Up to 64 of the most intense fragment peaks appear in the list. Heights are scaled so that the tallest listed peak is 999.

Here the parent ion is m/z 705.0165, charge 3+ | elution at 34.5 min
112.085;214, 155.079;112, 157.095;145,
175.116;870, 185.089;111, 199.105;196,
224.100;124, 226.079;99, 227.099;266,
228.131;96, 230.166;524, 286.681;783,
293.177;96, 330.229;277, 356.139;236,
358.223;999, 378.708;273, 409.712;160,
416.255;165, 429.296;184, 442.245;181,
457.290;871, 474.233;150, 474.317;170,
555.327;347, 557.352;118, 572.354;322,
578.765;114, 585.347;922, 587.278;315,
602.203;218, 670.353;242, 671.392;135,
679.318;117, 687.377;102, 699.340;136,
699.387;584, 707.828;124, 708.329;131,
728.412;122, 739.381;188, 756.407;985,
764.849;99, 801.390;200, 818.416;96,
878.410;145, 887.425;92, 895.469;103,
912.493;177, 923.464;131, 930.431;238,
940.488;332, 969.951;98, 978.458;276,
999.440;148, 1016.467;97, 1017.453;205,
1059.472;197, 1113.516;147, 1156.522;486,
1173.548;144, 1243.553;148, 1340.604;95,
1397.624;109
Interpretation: (tmt)-QVQNGPSPEEMDIQRR
Confidence: 0.99
Modified residues: a TMT 6/10/11-plex tag on the N-terminus | Elemental formula: C84[13C]4H146N27[15N]O30S | Monoisotopic mass: 2112.0585 Da | Error: -14.6 ppm | Intensity explained: 87% | Bonds covered: 11 of 15 | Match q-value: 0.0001 | Protein match: Ena/VASP-like protein (Evl, P70429) | Location: 124-139 | Taxon: Mus musculus | Order not fixed by the main ion series: P6-S7, P8-E9, I13-R15
What each peak is:
175.12: y1
572.35: y4
286.68: y4++
687.38: y5
818.42: y6
409.71: y6++
474.23: y7++
1173.55: y9
587.28: y9++
679.32: y11++
707.83: y12++
764.85: y13++
878.41: y15++
358.22: b1
457.29: b2
585.35: b3
699.39: b4
756.41: b5
940.49: b7
442.25: y3-NH3
555.33: y4-NH3
670.35: y5-NH3
801.39: y6-NH3
930.43: y7-NH3
1059.47: y8-NH3
1156.52: y9-NH3
578.77: y9-NH3++
1243.55: y10-NH3
1340.60: y11-NH3
1397.62: y12-NH3
739.38: b5-NH3
923.46: b7-NH3
330.23: a1
429.30: a2
557.35: a3
671.39: a4
728.41: a5
912.49: a7
699.34: prec-NH3+++
155.08: int GP
157.10: int PS-CO
185.09: int PS
199.11: int PE-CO
227.10: int PE
228.13: int VQ
356.14: int PEE
602.20: int PEEMD
112.09: immonium R-NH3
230.17: whole tag
708.33: y12++ isotope

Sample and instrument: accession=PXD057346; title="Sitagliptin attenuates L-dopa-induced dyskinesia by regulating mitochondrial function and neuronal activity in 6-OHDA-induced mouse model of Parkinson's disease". The biological source of the sample is Mus musculus. Sample conditions: run type: fraction series; material: striatum; mixed conditions: vehicle + L-dopa and sitagliptin + L-dopa; fraction: fraction 01. The digest was prepared with trypsin. Acquisition details: instrument Orbitrap Exploris 240, fragmentation HCD.